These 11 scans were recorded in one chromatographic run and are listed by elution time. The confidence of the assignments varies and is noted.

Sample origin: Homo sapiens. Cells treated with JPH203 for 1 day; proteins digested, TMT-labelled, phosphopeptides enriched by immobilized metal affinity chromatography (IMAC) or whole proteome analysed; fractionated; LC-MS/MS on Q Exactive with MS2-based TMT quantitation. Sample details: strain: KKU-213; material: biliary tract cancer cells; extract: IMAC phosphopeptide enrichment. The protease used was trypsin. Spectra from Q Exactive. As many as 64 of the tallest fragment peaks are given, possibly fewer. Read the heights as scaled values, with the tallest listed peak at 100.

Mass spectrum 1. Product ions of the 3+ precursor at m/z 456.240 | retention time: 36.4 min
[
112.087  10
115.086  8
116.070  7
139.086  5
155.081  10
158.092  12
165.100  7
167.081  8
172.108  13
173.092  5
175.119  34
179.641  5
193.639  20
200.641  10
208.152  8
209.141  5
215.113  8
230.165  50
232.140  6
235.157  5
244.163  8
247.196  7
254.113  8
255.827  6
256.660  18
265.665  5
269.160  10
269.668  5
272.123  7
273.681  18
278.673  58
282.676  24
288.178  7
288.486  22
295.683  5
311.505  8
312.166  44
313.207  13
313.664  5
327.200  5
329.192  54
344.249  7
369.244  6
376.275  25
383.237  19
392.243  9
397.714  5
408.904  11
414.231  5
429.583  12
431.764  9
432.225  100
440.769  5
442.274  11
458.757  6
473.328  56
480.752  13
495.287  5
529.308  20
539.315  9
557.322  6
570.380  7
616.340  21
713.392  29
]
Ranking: {"[TMT6plex]-RTS[Phospho]PSSLPGR": "highly likely", "[TMT6plex]-RT[Phospho]SPSSLPGR": "less likely"}
These differ only in where the modification sits.
Modifications: a TMT 6/10/11-plex tag on the N-terminus and phosphorylation on S3
Calculated monoisotopic mass: 1365.6969 Da
Peaks accounted for under the best match:
175.119  y1
232.140  y2
329.192  y3
165.100  y3++
442.274  y4
529.308  y5
616.340  y6
713.392  y7
193.639  b1++
244.163  b2++
158.092  y1-NH3
215.113  y2-NH3
312.166  y3-NH3
235.157  b2-H2O++
278.673  b3-H3PO4++
327.200  b4-H3PO4++
414.231  b6-H3PO4++
254.113  PSS-H2O internal
272.123  PSS internal
112.087  R-NH3 immonium

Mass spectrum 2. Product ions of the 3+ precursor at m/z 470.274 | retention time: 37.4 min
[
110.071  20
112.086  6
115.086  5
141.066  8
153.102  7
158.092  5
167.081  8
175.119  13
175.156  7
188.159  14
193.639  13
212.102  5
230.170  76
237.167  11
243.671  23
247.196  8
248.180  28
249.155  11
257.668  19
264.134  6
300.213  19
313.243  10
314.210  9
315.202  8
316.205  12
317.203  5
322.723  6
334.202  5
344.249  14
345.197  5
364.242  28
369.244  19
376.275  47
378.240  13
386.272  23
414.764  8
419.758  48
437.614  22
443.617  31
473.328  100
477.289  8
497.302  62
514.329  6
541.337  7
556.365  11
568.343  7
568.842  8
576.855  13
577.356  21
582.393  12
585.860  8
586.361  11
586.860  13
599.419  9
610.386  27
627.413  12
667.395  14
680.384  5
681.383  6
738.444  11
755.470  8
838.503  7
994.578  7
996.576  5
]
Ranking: {"[TMT6plex]-RQLQT[Phospho]PK[TMT6plex]": "almost certain"}
Modifications: a TMT 6/10/11-plex tag on the N-terminus, phosphorylation on T5 and a TMT 6/10/11-plex tag on K7
Calculated monoisotopic mass: 1407.8005 Da
Peaks accounted for:
376.275  y1
473.328  y2
237.167  y2++
386.272  b1
193.639  b1++
514.329  b2
257.668  b2++
627.413  b3
314.210  b3++
755.470  b4
378.240  b4++
556.365  y3-H3PO4
497.302  b2-NH3
249.155  b2-NH3++
610.386  b3-NH3
738.444  b4-NH3
838.503  b5-H3PO4
419.758  b5-H3PO4++
599.419  a3
437.614  precursor-H3PO4+++
112.086  R-NH3 immonium
230.170  whole tag

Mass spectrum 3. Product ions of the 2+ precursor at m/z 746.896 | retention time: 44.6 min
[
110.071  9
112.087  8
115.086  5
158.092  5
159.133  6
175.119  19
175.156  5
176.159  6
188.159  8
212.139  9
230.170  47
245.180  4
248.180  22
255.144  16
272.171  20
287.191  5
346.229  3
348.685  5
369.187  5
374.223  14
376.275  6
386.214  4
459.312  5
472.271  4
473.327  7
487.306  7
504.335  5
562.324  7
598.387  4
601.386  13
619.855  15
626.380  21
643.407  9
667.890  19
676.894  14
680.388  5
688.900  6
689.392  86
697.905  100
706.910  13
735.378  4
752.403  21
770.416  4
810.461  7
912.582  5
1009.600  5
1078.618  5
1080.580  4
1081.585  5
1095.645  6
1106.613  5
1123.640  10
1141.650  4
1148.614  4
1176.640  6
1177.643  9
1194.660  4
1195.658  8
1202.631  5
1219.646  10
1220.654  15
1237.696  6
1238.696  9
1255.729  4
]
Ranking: {"[TMT6plex]-GSIRPSIS[Phospho]NPR": "more likely than not", "[TMT6plex]-GSIRPS[Phospho]ISNPR": "less likely"}
These differ only in where the modification sits.
Peaks accounted for under the best match:
175.119  y1
272.171  y2
386.214  y3
287.191  b1
374.223  b2
487.306  b3
643.407  b4
158.092  y1-NH3
255.144  y2-NH3
369.187  y3-NH3
752.403  y7-H3PO4
626.380  b4-NH3
810.461  b6-NH3
1009.600  b8-H3PO4
1123.640  b9-H3PO4
562.324  b9-H3PO4++
346.229  a2
459.312  a3
697.905  precursor-H3PO4++
112.087  R-NH3 immonium
230.170  whole tag

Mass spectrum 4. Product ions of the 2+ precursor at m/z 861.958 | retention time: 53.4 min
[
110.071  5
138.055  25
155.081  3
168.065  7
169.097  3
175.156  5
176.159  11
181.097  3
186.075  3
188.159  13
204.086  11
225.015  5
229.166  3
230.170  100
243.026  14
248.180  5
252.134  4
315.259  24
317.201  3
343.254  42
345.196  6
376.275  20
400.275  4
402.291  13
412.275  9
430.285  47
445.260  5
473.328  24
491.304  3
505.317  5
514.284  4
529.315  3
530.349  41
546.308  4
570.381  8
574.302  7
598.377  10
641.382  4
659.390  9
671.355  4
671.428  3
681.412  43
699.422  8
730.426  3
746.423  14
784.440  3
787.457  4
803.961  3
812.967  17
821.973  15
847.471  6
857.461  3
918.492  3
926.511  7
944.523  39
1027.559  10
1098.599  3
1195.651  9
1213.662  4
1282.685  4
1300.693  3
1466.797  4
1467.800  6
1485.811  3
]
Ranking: {"[TMT6plex]-LSPAT[Phospho]PTSEGPK[TMT6plex]": "almost certain"}
Modifications: a TMT 6/10/11-plex tag on the N-terminus, phosphorylation on T5 and a TMT 6/10/11-plex tag on K12
Calculated monoisotopic mass: 1721.9007 Da
Peaks accounted for:
376.275  y1
473.328  y2
530.349  y3
659.390  y4
746.423  y5
847.471  y6
944.523  y7
343.254  b1
430.285  b2
598.377  b4
641.382  y4-H2O
926.511  y7-H2O
1027.559  y8-H3PO4
514.284  y8-H3PO4++
1098.599  y9-H3PO4
1195.651  y10-H3PO4
1282.685  y11-H3PO4
412.275  b2-H2O
681.412  b5-H3PO4
315.259  a1
402.291  a2
570.381  a4
812.967  precursor-H3PO4++
155.081  GP internal
169.097  PA internal
230.170  whole tag

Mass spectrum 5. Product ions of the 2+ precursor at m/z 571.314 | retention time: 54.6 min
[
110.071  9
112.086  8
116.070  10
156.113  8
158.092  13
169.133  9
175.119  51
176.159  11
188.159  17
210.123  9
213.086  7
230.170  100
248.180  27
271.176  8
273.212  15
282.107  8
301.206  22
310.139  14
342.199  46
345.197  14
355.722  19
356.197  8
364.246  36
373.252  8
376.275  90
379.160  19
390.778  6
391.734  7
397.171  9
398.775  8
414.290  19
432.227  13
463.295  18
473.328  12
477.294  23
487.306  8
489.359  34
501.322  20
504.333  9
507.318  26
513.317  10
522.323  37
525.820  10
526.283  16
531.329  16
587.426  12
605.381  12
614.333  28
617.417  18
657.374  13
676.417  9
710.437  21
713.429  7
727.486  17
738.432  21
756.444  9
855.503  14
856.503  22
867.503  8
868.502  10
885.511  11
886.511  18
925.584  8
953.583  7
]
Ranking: {"[TMT6plex]-ALSSS[Phospho]VIR": "about even", "[TMT6plex]-ALSS[Phospho]SVIR": "less likely"}
These differ only in where the modification sits.
Peaks accounted for under the best match:
175.119  y1
301.206  b1
414.290  b2
501.322  b3
158.092  y1-NH3
271.176  y2-NH3
657.374  b5-H3PO4
756.444  b6-H3PO4
273.212  a1
473.328  a3
522.323  precursor-H3PO4++
112.086  R-NH3 immonium
230.170  whole tag

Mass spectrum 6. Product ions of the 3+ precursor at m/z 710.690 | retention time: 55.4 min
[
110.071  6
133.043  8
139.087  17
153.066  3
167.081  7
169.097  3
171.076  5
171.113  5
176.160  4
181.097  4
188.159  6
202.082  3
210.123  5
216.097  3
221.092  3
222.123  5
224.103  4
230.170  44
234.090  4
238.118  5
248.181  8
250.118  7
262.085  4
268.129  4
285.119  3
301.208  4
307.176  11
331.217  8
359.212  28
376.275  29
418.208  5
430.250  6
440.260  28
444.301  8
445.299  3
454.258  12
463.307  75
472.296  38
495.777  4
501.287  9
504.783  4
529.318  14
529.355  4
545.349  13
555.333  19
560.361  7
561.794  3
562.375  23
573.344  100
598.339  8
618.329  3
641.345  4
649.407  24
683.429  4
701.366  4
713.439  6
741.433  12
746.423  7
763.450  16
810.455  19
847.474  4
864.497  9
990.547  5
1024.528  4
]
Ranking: {"[TMT6plex]-ELTPAS[Phospho]PTC[Carbamidomethyl]TNSVSK[TMT6plex]": "almost certain"}
Modifications: a TMT 6/10/11-plex tag on the N-terminus, phosphorylation on S6, carbamidomethylation on C9 and a TMT 6/10/11-plex tag on K15
Calculated monoisotopic mass: 2129.0481 Da
Peaks accounted for:
376.275  y1
463.307  y2
562.375  y3
649.407  y4
763.450  y5
864.497  y6
1024.528  y7
359.212  b1
472.296  b2
573.344  b3
741.433  b5
445.299  y2-H2O
746.423  y5-NH3
847.474  y6-NH3
555.333  b3-H2O
810.455  b6-H3PO4
331.217  a1
444.301  a2
545.349  a3
713.439  a5
169.097  PA internal
202.082  NS internal
216.097  TN internal
234.090  TC[Carbamidomethyl]-CO internal
262.085  TC[Carbamidomethyl] internal
133.043  C(cam) immonium
230.170  whole tag

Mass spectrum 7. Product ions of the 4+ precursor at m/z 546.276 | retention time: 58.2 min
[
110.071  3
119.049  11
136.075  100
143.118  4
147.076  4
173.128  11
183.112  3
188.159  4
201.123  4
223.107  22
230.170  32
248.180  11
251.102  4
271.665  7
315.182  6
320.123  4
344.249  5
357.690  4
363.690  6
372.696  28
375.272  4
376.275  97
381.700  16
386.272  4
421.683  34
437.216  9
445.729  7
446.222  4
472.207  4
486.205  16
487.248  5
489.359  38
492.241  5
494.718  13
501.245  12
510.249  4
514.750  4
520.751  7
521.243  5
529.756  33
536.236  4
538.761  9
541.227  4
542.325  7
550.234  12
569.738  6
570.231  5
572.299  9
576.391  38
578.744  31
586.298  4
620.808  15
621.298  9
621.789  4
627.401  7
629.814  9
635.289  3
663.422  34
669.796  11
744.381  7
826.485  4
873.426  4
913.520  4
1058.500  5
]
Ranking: {"[TMT6plex]-RSS[Phospho]SDEQGLSYSSLK[TMT6plex]": "about even", "[TMT6plex]-RS[Phospho]SSDEQGLSYSSLK[TMT6plex]": "about even"}
These differ only in where the modification sits.
Peaks accounted for under the best match:
376.275  y1
489.359  y2
576.391  y3
663.422  y4
826.485  y5
913.520  y6
386.272  b1
421.683  b5++
486.205  b6++
550.234  b7++
578.744  b8++
635.289  b9++
271.665  b3-H3PO4++
315.182  b4-H3PO4++
744.381  b5-H3PO4
372.696  b5-H3PO4++
873.426  b6-H3PO4
437.216  b6-H3PO4++
501.245  b7-H3PO4++
541.227  b7-H2O++
1058.500  b8-H3PO4
529.756  b8-H3PO4++
569.738  b8-H2O++
570.231  b8-NH3++
586.298  b9-H3PO4++
629.814  b10-H3PO4++
669.796  b10-H2O++
173.128  LS-CO internal
183.112  LS-H2O internal
201.123  LS internal
223.107  SY-CO internal
251.102  SY internal
136.075  Y immonium
230.170  whole tag

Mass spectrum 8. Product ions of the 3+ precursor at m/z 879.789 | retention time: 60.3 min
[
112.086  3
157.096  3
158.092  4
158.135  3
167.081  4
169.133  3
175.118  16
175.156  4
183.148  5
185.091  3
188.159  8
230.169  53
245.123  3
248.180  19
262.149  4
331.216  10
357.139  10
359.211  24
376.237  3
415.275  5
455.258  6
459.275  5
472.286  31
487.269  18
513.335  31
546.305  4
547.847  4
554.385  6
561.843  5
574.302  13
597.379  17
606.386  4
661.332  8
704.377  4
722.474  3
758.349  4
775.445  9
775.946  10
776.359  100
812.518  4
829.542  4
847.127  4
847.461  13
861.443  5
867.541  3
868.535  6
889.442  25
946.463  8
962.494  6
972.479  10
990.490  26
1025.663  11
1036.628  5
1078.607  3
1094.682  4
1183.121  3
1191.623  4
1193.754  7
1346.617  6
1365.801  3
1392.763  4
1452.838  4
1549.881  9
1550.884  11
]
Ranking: {"[TMT6plex]-EQSSDLTPSGDVS[Phospho]PVK[TMT6plex]PLSR": "almost certain"}
Modifications: a TMT 6/10/11-plex tag on the N-terminus, phosphorylation on S13 and a TMT 6/10/11-plex tag on K16
Calculated monoisotopic mass: 2636.3464 Da
Peaks accounted for:
175.118  y1
262.149  y2
472.286  y4
829.542  y5
415.275  y5++
1025.663  y7
513.335  y7++
359.211  b1
487.269  b2
574.302  b3
661.332  b4
776.359  b5
889.442  b6
990.490  b7
1346.617  b11
158.092  y1-NH3
245.123  y2-NH3
455.258  y4-NH3
812.518  y5-NH3
1094.682  y8-H3PO4
547.847  y8-H3PO4++
1193.754  y9-H3PO4
597.379  y9-H3PO4++
1365.801  y11-H3PO4
1452.838  y12-H3PO4
1549.881  y13-H3PO4
775.445  y13-H3PO4++
758.349  b5-H2O
972.479  b7-H2O
1183.121  b19-H3PO4++
331.216  a1
459.275  a2
546.305  a3
861.443  a6
962.494  a7
847.127  precursor-H3PO4+++
157.096  PS-CO internal
167.081  PS-H2O internal
185.091  PS internal
357.139  PSGD internal
554.385  PVK[TMT6plex] internal
112.086  R-NH3 immonium
230.169  whole tag
775.946  y13-H3PO4++ M+1
1550.884  y13-H3PO4 M+1

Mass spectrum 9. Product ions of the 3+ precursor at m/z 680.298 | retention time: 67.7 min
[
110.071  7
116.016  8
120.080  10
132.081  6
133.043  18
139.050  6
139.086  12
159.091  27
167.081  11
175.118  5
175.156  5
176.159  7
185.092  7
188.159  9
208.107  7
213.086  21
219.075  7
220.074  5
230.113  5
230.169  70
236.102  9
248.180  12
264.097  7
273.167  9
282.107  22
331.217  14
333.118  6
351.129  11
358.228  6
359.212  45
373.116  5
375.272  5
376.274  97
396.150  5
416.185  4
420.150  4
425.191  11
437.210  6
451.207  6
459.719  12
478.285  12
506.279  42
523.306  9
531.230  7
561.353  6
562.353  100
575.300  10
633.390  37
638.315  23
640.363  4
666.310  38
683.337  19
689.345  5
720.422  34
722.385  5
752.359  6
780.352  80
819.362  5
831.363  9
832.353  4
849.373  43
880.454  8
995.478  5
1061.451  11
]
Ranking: {"[TMT6plex]-EFC[Carbamidomethyl]NS[Phospho]PDC[Carbamidomethyl]SAWK[TMT6plex]": "almost certain"}
Modifications: a TMT 6/10/11-plex tag on the N-terminus, carbamidomethylation on C3, phosphorylation on S5, carbamidomethylation on C8 and a TMT 6/10/11-plex tag on K12
Calculated monoisotopic mass: 2037.8731 Da
Peaks accounted for:
376.274  y1
562.353  y2
633.390  y3
720.422  y4
880.454  y5
995.478  y6
359.212  b1
506.279  b2
666.310  b3
780.352  b4
273.167  y2-NH3++
849.373  b5-H3PO4
1061.451  b7-H3PO4
331.217  a1
478.285  a2
638.315  a3
752.359  a4
185.092  PD-CO internal
213.086  PD internal
373.116  PDC[Carbamidomethyl] internal
120.080  F immonium
133.043  C(cam) immonium
159.091  W immonium
230.169  whole tag

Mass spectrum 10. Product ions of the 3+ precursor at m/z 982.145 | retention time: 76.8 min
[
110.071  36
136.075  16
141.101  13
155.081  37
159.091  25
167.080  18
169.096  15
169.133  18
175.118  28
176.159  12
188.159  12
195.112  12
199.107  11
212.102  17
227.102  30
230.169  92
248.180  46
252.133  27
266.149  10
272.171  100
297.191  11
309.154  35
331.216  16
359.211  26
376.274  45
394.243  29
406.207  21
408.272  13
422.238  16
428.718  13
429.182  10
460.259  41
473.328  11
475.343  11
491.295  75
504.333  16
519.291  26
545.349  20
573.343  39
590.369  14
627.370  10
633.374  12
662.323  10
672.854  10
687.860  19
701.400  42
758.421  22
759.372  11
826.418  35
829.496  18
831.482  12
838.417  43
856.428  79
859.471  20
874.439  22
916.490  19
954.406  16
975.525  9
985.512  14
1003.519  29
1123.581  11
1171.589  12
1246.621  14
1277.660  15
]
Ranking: {"[TMT6plex]-ETIQGTGSWGPEPPGPGIPPAYSS[Phospho]PR": "more likely than not", "[TMT6plex]-ETIQGTGSWGPEPPGPGIPPAYS[Phospho]SPR": "less likely"}
These differ only in where the modification sits.
Peaks accounted for under the best match:
175.118  y1
272.171  y2
429.182  y7++
954.406  y8
359.211  b1
460.259  b2
573.343  b3
701.400  b4
758.421  b5
859.471  b6
916.490  b7
1003.519  b8
1246.621  b10
662.323  y6-H3PO4
759.372  y7-H3PO4
856.428  y8-H3PO4
428.718  y8-H3PO4++
1123.581  y11-H3PO4
1277.660  y13-H3PO4
687.860  y14-H3PO4++
985.512  b8-H2O
1171.589  b9-H2O
331.216  a1
545.349  a3
975.525  a8
141.101  PA-CO internal
155.081  GP internal
169.096  PA internal
195.112  PP internal
199.107  PE-CO internal
212.102  GPG internal
227.102  PE internal
252.133  PPG internal
266.149  PPA internal
309.154  PGPG internal
406.207  PPGPG internal
422.238  PGPGI internal
519.291  PPGPGI internal
136.075  Y immonium
159.091  W immonium
230.169  whole tag

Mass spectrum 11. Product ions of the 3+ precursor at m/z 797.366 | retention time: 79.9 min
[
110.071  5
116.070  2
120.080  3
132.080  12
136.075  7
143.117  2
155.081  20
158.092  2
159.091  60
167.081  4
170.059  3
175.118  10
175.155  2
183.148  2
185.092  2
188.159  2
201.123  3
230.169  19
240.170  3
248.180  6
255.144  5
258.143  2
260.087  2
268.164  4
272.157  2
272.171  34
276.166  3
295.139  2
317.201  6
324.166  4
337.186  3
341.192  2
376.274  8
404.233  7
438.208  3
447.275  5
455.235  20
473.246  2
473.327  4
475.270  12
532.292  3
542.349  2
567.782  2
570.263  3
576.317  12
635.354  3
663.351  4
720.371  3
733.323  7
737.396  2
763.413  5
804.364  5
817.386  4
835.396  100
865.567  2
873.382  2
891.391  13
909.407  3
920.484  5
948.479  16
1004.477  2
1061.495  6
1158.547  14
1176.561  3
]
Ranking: {"[TMT6plex]-SSATSGDIWPGLSAYDNS[Phospho]PR": "almost certain"}
Modifications: a TMT 6/10/11-plex tag on the N-terminus and phosphorylation on S18
Calculated monoisotopic mass: 2389.0790 Da
Peaks accounted for:
175.118  y1
272.171  y2
317.201  b1
404.233  b2
475.270  b3
576.317  b4
663.351  b5
720.371  b6
835.396  b7
948.479  b8
158.092  y1-NH3
255.144  y2-NH3
341.192  y3-H3PO4
455.235  y4-H3PO4
570.263  y5-H3PO4
733.323  y6-H3PO4
804.364  y7-H3PO4
891.391  y8-H3PO4
1004.477  y9-H3PO4
1061.495  y10-H3PO4
1158.547  y11-H3PO4
817.386  b7-H2O
447.275  a3
635.354  a5
920.484  a8
155.081  PG internal
201.123  LS internal
258.143  GLS internal
260.087  SGD internal
268.164  PGL internal
136.075  Y immonium
159.091  W immonium
230.169  whole tag